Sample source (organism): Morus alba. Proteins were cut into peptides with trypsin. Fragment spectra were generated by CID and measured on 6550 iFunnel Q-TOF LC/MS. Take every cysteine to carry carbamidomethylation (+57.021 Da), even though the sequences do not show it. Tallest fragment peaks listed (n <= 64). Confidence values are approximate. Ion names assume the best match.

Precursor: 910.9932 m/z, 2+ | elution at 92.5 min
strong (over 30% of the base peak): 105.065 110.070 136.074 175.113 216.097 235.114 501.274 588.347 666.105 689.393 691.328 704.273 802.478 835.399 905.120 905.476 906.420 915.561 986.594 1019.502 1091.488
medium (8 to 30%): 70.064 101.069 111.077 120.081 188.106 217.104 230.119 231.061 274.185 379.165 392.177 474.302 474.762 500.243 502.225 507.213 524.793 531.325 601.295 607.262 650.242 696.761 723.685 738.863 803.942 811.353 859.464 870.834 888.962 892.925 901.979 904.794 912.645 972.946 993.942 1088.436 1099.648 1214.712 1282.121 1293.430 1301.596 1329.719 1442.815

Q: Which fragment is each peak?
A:
| m/z | ion |
|---|---|
| 274.185 | y2 +VR |
| 474.302 | y4 +TV |
| 531.325 | y5 +G |
| 588.347 | y6 +G |
| 689.393 | y7 +T |
| 802.478 | y8 +L |
| 915.561 | y9 +I |
| 986.594 | y10 +A |
| 1214.712 | y12 +DI |
| 1329.719 | y13 +D |
| 1442.815 | y14 +L |
| 216.097 | b2 +SQ |
| 379.165 | b3 +Y |
| 607.262 | b5 +LD |
| 906.420 | b8 +DIA |
| 1019.502 | b9 +I |
| 188.106 | a2 |
| 901.979 | parent-H2O++ |
| 231.061 | internal-DD |
| 136.074 | imm. Y |

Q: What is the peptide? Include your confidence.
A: SQYLDDIAILTGGTVVR
Assignment confidence: secure

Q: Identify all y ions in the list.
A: y2, y4, y5, y6, y7, y8, y9, y10, y12, y13 and y14.

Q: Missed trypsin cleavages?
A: It has none.